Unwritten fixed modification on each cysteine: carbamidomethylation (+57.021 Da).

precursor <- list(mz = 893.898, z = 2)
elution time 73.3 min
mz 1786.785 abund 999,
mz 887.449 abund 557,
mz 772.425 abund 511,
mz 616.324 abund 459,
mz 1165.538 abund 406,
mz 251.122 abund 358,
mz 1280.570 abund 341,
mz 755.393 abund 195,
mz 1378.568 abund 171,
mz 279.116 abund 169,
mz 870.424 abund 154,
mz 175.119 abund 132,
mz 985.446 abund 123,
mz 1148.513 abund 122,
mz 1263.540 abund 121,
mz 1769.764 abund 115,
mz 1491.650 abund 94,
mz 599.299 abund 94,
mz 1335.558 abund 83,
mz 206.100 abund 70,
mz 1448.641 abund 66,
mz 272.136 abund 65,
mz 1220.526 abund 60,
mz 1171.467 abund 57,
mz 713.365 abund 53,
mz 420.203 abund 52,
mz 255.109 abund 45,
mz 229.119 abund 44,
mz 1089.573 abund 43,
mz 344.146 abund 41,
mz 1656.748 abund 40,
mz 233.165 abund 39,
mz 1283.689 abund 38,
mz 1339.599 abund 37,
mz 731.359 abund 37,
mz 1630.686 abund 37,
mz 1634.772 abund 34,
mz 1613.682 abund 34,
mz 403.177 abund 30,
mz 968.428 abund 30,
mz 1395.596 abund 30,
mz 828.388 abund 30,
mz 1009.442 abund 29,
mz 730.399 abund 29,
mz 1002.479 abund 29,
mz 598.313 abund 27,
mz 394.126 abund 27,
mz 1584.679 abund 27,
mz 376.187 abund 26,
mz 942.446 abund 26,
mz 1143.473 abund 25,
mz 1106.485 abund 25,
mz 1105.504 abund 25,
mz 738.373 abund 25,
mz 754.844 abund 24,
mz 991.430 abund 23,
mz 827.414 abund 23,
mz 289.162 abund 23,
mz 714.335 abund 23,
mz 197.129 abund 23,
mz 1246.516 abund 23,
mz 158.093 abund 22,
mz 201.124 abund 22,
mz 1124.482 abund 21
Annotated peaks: 158.093 = y1-NH3+; 175.119 = y1+; 197.129 = internal-PV; 201.124 = internal-LD-CO; 229.119 = internal-LD; 251.122 = a2+; 272.136 = y2-NH3+; 279.116 = b2+; 289.162 = y2+; 344.146 = internal-LDD; 376.187 = internal-FLD; 394.126 = internal-DDY; 403.177 = y3-NH3+; 420.203 = y3+; 599.299 = y5-NH3+; 616.324 = y5+; 754.844 = y12++; 755.393 = y6-NH3+; 772.425 = y6+; 870.424 = y7-NH3+; 887.449 = y7+; 985.446 = y8-NH3+; 1002.479 = y8+; 1143.473 = a9+; 1148.513 = y9-NH3+; 1165.538 = y9+; 1171.467 = b9+; 1263.540 = y10-NH3+; 1280.570 = y10+; 1378.568 = y11-NH3+; 1395.596 = y11+; 1491.650 = y12-NH3+; 1786.785 = precursor+
Likeliest peptide: MFLDDYDDRPVMNR
How sure: 0.99
Formula: C76H115N21O25S2
Theoretical neutral mass: 1785.7814 Da
Matched intensity: 82%
Source protein: Uncharacterized protein (g.13429, A0A1B6G5U6)
Protein positions: 27-40
Measured neutral mass: 1785.781 Da

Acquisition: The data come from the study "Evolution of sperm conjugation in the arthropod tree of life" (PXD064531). Conditions of this sample: organism: Cuerna striata; material: spermatostyles (pooled from several males); extract: SDS-PAGE gel slice, in-gel tryptic digest; fraction: gel slice 3. Peptides were generated by digestion with trypsin. Spectrometer: Orbitrap Fusion Lumos.